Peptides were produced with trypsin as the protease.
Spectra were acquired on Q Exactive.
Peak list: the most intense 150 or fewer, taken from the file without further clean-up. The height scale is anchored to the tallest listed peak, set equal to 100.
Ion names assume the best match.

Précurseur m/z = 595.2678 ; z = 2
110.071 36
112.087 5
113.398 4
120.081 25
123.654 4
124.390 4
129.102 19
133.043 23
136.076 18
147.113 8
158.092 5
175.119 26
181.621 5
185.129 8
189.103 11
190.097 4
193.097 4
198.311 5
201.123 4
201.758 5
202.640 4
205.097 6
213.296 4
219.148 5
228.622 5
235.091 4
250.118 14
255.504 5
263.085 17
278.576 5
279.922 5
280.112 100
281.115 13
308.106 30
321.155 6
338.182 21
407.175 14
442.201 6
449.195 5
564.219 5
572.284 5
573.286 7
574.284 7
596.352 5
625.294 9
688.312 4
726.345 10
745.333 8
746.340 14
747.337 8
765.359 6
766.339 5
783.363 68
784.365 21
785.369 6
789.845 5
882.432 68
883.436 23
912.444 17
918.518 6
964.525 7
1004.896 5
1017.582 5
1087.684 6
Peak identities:
- 175.119: y1 +R
- 338.182: y2 +Y
- 625.294: y5 +GTE
- 726.345: y6 +T
- 783.363: y7 +G
- 882.432: y8 +V
- 308.106: b2 +C(cam)F
- 407.175: b3 +V
- 158.092: y1-NH3
- 321.155: y2-NH3
- 765.359: y7-H2O
- 766.339: y7-NH3
- 133.043: a1
- 280.112: a2
- 112.087: immonium R-NH3
- 120.081: immonium F
- 136.076: immonium Y
- 281.115: a2 13C
- 784.365: y7 13C
- 785.369: y7 13C2
- 883.436: y8 13C
Rank 1: C(cam)FVGTGTEYR - 0.99
Elemental formula: C51H76N14O17S
Precursor mass error: -1.9 ppm
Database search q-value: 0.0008
Precursor neutral mass: 1188.521 Da